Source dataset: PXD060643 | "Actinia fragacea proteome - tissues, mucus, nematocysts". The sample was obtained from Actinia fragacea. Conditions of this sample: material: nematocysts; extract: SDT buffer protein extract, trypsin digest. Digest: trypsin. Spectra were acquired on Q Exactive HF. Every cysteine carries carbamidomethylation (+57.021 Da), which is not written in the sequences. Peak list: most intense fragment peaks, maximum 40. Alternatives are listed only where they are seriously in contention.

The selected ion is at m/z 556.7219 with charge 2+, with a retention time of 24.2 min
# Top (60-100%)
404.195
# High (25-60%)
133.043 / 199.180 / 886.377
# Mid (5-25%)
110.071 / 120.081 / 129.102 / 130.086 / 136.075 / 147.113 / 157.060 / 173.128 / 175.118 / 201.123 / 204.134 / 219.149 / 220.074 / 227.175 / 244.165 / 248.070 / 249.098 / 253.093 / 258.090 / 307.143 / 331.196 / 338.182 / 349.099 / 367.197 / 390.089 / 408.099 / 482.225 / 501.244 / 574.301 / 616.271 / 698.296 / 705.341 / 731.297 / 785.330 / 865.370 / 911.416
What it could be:
1. CSCMGIPCK (99%)
Calculated mass: 1111.4283 Da; Error: +0.9 ppm; Share of listed intensity explained: 44%; Backbone bonds with an ion: 6 of 8; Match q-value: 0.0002; Neutral mass: 1111.429 Da; Order not shown by the fragments: C1-S2, G5-I6
Matched peaks: 404.195 -> y3 | 133.043 -> a1 | 129.102 -> y1-H2O | 307.143 -> y2 | 147.113 -> y1 | 220.074 -> a2 | 248.070 -> b2 | 408.099 -> b3 | 574.301 -> y5 | 705.341 -> y6 | 390.089 -> b3-H2O | 130.086 -> y1-NH3 | 349.099 -> int(CMG) | 865.370 -> y7
Likely interfering peptide: LLTSSEDYGK [z=2] - 204.134 -> y2 | 227.175 -> b2 | 367.197 -> y3 | 482.225 -> y4 | 698.296 -> y6 | 785.330 -> y7 | 886.377 -> y8